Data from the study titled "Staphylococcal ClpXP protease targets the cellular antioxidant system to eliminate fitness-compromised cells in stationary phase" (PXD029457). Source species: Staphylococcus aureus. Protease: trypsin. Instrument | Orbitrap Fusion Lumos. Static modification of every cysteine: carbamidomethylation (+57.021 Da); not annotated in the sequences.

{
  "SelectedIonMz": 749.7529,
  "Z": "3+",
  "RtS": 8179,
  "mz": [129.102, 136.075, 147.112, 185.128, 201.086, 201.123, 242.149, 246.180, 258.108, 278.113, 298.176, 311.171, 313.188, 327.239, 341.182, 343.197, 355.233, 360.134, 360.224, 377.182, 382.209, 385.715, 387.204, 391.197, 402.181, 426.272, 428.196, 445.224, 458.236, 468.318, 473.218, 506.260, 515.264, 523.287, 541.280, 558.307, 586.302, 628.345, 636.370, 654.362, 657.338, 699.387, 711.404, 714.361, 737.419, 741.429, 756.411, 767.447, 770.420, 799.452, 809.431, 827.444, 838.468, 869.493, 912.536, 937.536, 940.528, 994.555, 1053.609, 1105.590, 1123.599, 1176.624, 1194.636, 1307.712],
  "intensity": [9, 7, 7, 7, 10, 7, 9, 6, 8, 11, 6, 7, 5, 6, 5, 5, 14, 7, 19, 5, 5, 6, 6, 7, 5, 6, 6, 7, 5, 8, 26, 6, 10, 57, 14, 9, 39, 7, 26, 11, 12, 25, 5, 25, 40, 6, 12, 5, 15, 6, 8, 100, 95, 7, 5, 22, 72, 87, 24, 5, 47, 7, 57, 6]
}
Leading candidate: AGACLIIAGLIAEGVTTIYNVK (confident)
Formula: C101H171N25O30S | Monoisotopic mass: 2246.2344 Da | Error: +1.1 ppm | Share of listed intensity explained: 85% | Cleavages seen: 18 of 21 | Protein match: UDP-N-acetylglucosamine 1-carboxyvinyltransferase 2 (murA2, P65456) | Position in protein: 373-394 | Taxon: Staphylococcus aureus | Measured neutral mass: 2246.237 Da
Peak annotations: y_1 (147.11); y_2 (246.18); y_3 (360.22); y_4 (523.29); y_5 (636.37); y_6 (737.42); y_7 (838.47); y_8 (937.54); y_9 (994.56); y_10 (1123.60); y_11 (1194.64); y_12 (1307.71); y_12++ (654.36); b_4 (360.13); b_5 (473.22); b_6 (586.30); b_7 (699.39); b_8 (770.42); b_9 (827.44); b_10 (940.53); b_11 (1053.61); y_1-H2O (129.10); y_3-NH3 (343.20); y_4-NH3 (506.26); y_10-H2O (1105.59); y_11-H2O (1176.62); b_9-H2O (809.43); a_5 (445.22); a_6 (558.31); a_9 (799.45); a_10 (912.54); internal-IA (185.13); internal-AE (201.09); internal-VT (201.12); internal-IAG (242.15); internal-AEG (258.11); internal-YN (278.11); internal-IIAG (355.23); internal-YNV (377.18); internal-CLI (387.20); internal-IYN (391.20); internal-GACL (402.18); imm(Y) (136.08)